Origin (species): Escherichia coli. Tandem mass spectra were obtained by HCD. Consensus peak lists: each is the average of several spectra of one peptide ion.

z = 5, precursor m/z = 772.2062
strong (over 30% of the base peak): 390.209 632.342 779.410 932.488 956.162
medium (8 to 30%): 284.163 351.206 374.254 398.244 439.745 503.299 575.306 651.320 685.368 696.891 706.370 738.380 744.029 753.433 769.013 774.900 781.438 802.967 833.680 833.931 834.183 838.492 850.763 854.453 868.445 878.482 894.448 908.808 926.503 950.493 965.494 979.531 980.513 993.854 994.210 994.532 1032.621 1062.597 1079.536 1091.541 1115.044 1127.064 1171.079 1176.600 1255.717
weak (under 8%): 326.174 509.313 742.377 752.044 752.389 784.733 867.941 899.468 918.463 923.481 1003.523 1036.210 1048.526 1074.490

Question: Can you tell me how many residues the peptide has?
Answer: 35 amino acid residues.

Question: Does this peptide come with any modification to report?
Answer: No, none.

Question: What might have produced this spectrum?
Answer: VALNKPEVAGLYHLVASGTTTWHDYAALVFEEARK
Match probability: 99%

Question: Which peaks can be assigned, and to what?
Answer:
* 326.17 = int PEV
* 374.25 = y3
* 390.21 = y6²⁺
* 398.24 = b4
* 439.75 = y7²⁺
* 503.30 = y4
* 509.31 = b5-NH3
* 632.34 = y5
* 696.89 = b13²⁺
* 706.37 = y12²⁺
* 752.39 = y34⁵⁺
* 753.43 = b14²⁺
* 774.90 = y13²⁺
* 779.41 = y6
* 784.73 = y21³⁺
* 802.97 = b15²⁺
* 838.49 = b16²⁺
* 854.45 = b24³⁺
* 867.94 = y14²⁺
* 878.48 = y7
* 908.81 = b25³⁺
* 918.46 = y15²⁺
* 932.49 = b26³⁺
* 956.16 = b27³⁺
* 993.85 = b28³⁺
* 1062.60 = y9
* 1091.54 = y19²⁺
* 1127.06 = y20²⁺
* 1176.60 = y21²⁺
* 1255.72 = b12